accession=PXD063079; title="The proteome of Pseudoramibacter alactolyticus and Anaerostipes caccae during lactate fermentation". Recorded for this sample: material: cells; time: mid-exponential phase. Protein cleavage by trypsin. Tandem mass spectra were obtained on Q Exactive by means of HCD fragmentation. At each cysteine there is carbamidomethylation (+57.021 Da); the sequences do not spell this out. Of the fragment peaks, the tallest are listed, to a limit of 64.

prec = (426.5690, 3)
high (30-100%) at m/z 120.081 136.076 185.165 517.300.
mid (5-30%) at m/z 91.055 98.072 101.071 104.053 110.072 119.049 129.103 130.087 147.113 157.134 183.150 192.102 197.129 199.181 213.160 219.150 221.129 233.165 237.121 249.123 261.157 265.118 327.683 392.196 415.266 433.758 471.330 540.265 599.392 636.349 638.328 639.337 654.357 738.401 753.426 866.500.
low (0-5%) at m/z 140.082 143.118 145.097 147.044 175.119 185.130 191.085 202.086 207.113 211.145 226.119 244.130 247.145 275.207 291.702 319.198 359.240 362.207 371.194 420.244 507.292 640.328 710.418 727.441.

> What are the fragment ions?
m/z 110.072: immonium H
m/z 120.081: immonium F
m/z 129.103: y1-H2O
m/z 130.087: y1-NH3
m/z 136.076: immonium Y
m/z 147.113: y1
m/z 185.165: int LV-CO
m/z 213.160: int LV
m/z 221.129: int TF-CO
m/z 233.165: int FL-CO
m/z 237.121: a2
m/z 249.123: int TF
m/z 261.157: int FL
m/z 265.118: b2
m/z 319.198: y3
m/z 327.683: y6(2+)
m/z 362.207: int TFL
m/z 371.194: int PTAT
m/z 420.244: y4
m/z 433.758: y8(2+)
m/z 507.292: y9(2+)
m/z 517.300: y5
m/z 636.349: y6-H2O
m/z 654.357: y6
m/z 753.426: y7

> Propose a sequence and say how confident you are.
1. YTFLVHPTATK (99%)

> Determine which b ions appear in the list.
b2.

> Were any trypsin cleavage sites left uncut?
No site was missed.

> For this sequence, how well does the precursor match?
The expected m/z is 426.5678, making the error +2.8 ppm.

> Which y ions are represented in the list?
y1, y3, y4, y5, y6, y7, y8 and y9.